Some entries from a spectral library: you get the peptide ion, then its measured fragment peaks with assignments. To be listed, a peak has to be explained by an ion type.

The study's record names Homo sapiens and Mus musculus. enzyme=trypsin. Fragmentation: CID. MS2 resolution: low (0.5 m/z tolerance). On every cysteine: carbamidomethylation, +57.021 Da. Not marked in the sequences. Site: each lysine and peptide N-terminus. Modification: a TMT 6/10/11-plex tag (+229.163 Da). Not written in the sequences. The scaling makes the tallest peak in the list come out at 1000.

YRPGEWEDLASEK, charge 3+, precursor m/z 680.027
  376.3/63 y1+
  505.5/47 y2+
  509.9/34 b6++
  592.5/193 y3+
  593.3/35 y3+ iso1
  632.0/1000 b8++
  663.5/160 y4+
  674.2/45 p-H2O+++
  688.4/113 b9++
  723.8/129 b10++
  767.6/33 b11++
  776.4/323 y5+
  777.4/50 y5+ iso1
  815.4/64 b5-NH3+
  891.3/80 y6+
Confidence: almost certain, 99%